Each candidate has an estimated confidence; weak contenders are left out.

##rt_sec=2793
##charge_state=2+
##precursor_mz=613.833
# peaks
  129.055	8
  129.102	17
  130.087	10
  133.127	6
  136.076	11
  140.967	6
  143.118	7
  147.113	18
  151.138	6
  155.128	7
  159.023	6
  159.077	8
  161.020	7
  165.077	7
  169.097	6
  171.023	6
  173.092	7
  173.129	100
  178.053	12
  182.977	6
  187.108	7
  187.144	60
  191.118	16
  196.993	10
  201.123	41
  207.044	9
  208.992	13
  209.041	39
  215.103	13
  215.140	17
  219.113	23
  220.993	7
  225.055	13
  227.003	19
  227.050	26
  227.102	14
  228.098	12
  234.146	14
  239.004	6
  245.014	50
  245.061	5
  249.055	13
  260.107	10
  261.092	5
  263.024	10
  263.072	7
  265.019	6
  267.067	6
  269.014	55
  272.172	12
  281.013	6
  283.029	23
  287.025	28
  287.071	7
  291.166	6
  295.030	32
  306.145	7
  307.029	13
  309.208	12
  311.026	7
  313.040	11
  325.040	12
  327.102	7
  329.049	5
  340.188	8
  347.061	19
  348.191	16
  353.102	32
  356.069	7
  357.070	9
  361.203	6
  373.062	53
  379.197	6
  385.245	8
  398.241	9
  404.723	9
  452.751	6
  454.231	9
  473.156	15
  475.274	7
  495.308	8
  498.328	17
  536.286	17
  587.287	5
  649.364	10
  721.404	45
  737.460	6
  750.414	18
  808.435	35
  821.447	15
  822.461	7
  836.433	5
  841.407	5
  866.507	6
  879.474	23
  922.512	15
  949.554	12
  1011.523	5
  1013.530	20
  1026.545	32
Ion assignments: 133.13 [y1-18], 151.14 [y1], 173.13 [a2], 201.12 [b2], 306.15 [FAS internal], 309.21 [y3], 348.19 [b3], 361.20 [y7^2+], 404.72 [y8^2+], 495.31 [y5], 721.40 [y7], 808.44 [y8], 879.47 [y9], 1026.55 [y10]
Suggested sequence: SIFASPESVTGK[Label:2H(4)] (99%)
Formula: C54H83[2H]4N13O19
Matched intensity: 23%
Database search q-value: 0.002
Source protein: Survival of motor neuron-related-splicing factor 30 (SMNDC1, O75940)
Position in protein: 197-208

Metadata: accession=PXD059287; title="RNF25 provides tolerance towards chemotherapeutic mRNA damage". The sample was obtained from Homo sapiens. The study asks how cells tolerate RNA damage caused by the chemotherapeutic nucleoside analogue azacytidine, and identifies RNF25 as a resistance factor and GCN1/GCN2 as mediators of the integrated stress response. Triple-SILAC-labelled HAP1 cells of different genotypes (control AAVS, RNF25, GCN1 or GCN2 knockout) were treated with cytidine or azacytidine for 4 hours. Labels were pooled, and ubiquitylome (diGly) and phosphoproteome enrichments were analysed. Sample details: strain: HAP1; material: cells; dose: 5 µM; time: 4 hours; extract: diGly (ubiquitin remnant) peptide enrichment. Digestion protease: trypsin. Fragmentation: HCD; instrument: Q Exactive Plus.